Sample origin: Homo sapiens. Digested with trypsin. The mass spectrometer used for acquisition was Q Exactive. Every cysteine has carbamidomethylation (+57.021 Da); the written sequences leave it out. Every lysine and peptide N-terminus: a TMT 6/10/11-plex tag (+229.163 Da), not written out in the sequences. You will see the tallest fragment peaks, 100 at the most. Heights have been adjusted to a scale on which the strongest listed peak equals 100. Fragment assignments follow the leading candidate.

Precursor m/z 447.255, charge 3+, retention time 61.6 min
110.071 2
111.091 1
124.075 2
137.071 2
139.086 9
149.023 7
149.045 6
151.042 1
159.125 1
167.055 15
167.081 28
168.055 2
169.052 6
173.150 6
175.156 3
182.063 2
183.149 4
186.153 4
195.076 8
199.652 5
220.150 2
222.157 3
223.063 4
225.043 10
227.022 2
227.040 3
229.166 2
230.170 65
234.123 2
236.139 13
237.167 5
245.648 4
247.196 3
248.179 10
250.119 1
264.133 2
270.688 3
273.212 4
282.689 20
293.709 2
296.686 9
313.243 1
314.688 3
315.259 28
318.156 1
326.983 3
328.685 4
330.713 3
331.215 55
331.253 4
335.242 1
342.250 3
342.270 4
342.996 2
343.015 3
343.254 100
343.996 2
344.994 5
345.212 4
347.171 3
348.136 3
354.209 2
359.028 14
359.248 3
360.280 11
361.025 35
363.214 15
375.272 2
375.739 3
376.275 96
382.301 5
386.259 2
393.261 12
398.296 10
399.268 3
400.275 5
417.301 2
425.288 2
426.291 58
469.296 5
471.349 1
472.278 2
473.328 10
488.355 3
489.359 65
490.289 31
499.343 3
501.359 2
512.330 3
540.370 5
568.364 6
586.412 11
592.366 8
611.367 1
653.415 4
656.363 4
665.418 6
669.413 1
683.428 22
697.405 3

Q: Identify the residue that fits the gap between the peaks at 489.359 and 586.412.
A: Difference 97.053, in line with proline (P) (residue mass 97.053).

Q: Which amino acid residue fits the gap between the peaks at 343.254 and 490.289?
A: The spacing comes out at 147.035. That corresponds to methionine (M) with oxidation, residue mass 147.035.

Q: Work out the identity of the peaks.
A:
230.170 → cleaved tag
293.709 → y3++
315.259 → a1
343.254 → b1
359.248 → y1-NH3
376.275 → y1
426.291 → b2-CH4SO
471.349 → y2-H2O
472.278 → b2-H2O
489.359 → y2
490.289 → b2
586.412 → y3
656.363 → b4-H3PO4

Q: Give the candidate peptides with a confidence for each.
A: LM(ox)PS(ph)PLK (probable)

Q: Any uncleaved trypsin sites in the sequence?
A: Missed cleavages: none.

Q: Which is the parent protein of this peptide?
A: Kinesin-like protein KIF18A (KIF18A, Q8NI77), residues 671 to 677.

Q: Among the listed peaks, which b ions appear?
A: b1 and b2.